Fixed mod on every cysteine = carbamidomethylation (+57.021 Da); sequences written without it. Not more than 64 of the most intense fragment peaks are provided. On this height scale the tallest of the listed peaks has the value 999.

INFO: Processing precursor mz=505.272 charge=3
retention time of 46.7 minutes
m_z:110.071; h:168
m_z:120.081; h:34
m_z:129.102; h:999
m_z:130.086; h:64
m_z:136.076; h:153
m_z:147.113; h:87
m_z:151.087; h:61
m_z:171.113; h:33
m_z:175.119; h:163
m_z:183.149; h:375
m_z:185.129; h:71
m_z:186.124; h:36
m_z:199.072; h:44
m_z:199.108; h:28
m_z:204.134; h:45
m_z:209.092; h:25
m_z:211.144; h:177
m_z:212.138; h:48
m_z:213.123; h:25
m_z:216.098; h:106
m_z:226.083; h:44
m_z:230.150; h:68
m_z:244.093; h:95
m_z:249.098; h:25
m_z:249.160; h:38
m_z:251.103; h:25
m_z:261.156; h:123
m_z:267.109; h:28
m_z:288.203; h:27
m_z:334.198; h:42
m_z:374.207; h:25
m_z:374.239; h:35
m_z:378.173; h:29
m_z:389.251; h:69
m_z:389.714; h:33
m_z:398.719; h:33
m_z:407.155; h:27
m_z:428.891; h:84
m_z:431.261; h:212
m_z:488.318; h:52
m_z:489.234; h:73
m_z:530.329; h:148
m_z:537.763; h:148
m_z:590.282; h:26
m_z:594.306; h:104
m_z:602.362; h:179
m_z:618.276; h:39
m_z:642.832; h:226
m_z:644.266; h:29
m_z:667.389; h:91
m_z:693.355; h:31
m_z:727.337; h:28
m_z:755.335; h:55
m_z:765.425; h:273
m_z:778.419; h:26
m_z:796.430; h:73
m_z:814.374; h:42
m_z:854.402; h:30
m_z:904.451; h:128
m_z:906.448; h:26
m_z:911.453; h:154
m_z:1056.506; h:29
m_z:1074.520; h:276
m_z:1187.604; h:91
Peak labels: 147.113 -> y(1); 204.134 -> y(2); 261.156 -> y(3); 374.239 -> y(4); 431.261 -> y(5); 530.329 -> y(6); 667.389 -> y(7); 334.198 -> y(7)++; 796.430 -> y(8); 398.719 -> y(8)++; 911.453 -> y(9); 1074.520 -> y(10); 537.763 -> y(10)++; 1187.604 -> y(11); 594.306 -> y(11)++; 642.832 -> y(12)++; 428.891 -> y(12)+++; 693.355 -> y(13)++; 230.150 -> b(2); 129.102 -> y(1)-H2O; 130.086 -> y(1)-NH3; 186.124 -> y(2)-H2O; 778.419 -> y(8)-H2O; 389.714 -> y(8)-H2O++; 1056.506 -> y(10)-H2O; 212.138 -> b(2)-H2O; 213.123 -> b(2)-NH3; 171.113 -> int. GL; 183.149 -> int. PL-CO; 199.108 -> int. TP; 211.144 -> int. PL; 249.098 -> int. EH-H2O; 267.109 -> int. EH; 374.207 -> int. PLY; 489.234 -> int. PLYD; 618.276 -> int. PLYDE; 755.335 -> int. PLYDEH; 110.071 -> imm H; 136.076 -> imm Y
Suggested sequence: KTPLYDEHVGLGGK (confidence 99%)
Mods: none; Elemental formula: C68H108N18O21; Share of listed intensity explained: 73%; Bond coverage: 13 of 13; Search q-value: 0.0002; Residues the ladder does not order: none

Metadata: Cleaved with trypsin. Tandem mass spectra were obtained on Orbitrap Exploris 480 by means of HCD fragmentation.